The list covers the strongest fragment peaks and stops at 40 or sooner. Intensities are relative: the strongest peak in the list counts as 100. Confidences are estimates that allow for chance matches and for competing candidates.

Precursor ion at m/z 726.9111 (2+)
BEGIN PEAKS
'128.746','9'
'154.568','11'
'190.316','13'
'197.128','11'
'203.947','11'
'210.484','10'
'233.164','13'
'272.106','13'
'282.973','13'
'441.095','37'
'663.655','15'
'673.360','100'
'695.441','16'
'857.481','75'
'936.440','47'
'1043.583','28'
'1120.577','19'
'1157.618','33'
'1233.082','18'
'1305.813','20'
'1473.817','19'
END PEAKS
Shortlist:
1. VPVNSVAIPSNVTR, 90%
Calculated mass: 1451.8096 Da
Intensity explained: 46%
Measured neutral mass: 1451.808 Da
Residues whose order the peaks leave open: V1-P2, S5-V6, A7-I8, P9-R14
Fragment matches: 673.360: y_6; 857.481: y_8; 1157.618: y_11; 1043.583: y_10; 197.128: b_2

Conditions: Taxonomy: Arabidopsis thaliana. Experimental condition: strain: Col-0; extract: anti-YFP co-immunoprecipitate. The protein sample was treated with trypsin for digestion. Instrument = Q Exactive. The peak lists were processed by MaxQuant, which moves fragments of known charge to their 1+ m/z.